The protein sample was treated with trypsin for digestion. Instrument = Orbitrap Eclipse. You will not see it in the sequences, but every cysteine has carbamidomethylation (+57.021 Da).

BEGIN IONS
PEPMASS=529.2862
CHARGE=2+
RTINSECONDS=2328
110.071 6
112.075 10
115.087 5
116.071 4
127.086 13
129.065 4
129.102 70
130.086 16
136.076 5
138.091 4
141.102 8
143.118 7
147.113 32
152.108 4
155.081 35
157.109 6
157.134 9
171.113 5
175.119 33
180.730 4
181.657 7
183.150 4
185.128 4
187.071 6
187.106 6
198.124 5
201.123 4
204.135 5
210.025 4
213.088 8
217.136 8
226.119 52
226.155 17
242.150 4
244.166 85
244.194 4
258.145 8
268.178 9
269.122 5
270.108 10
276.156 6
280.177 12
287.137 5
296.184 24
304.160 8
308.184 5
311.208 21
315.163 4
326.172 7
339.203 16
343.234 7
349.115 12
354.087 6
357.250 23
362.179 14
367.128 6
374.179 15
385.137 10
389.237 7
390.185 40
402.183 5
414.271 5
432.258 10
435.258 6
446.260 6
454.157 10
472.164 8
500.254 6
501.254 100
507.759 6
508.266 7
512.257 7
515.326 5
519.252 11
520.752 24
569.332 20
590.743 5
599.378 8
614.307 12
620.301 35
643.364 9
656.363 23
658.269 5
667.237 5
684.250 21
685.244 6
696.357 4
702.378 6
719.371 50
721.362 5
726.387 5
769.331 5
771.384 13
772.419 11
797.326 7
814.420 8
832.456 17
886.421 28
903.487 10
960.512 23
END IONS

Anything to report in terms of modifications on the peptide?
No, none to report.

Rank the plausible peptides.
PGAIVTSAADR (confidence 0.99)

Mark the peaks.
127.086 a2, 155.081 b2, 157.109 y1-H2O, 175.119 y1, 198.124 a3, 226.119 b3, 242.150 internal GAI, 311.208 a4, 339.203 b4, 519.252 y5, 620.301 y6, 719.371 y7, 832.456 y8, 903.487 y9, 960.512 y10

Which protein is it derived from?
DUF1707 domain-containing protein (Rv2862c, I6Y1W7), residues 65 to 75.

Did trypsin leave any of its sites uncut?
Count: 0.

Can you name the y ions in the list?
y1, y5, y6, y7, y8, y9 and y10.